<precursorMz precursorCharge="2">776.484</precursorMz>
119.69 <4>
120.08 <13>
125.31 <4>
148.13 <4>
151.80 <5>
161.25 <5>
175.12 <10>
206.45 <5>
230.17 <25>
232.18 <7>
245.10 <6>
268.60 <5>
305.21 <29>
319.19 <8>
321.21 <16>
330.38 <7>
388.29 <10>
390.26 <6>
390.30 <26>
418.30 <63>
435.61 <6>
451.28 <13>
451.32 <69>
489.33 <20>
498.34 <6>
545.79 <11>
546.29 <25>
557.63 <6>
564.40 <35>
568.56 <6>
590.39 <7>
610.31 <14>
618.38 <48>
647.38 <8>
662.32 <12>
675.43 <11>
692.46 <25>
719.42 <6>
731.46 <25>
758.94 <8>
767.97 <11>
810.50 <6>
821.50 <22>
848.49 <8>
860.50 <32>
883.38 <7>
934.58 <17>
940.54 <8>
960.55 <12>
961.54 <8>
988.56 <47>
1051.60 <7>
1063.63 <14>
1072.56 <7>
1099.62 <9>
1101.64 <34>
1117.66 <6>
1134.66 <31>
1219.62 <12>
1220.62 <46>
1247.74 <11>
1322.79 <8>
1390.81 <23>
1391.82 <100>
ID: (tmtpro)-IALEEQLK(tmtpro)
Probability: 0.50
Other candidates: (tmtpro)-IAELEQLK(tmtpro), probability 0.50
Two adjacent residues could be the other way round.
Labelled peaks (best match): 451.32 y1 +K(tmtpro); 564.40 y2 +L; 692.46 y3 +Q; 821.50 y4 +E; 1063.63 y6 +LE; 1134.66 y7 +A; 418.30 b1 +(tmtpro)-I; 489.33 b2 +A; 731.46 b4 +LE; 860.50 b5 +E; 988.56 b6 +Q; 1101.64 b7 +L; 675.43 y3-NH3; 390.30 a1; 767.97 prec-NH3²⁺; 305.21 cleaved tag

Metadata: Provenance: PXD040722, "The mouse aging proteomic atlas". Sample from Mus musculus. Recorded for this sample: strain: C57BL/6J; genotype: wild type; mixed in run: ages 6, 15, 24 and 30 months. Proteins were subjected to digestion with trypsin. Recorded on Orbitrap Fusion Lumos.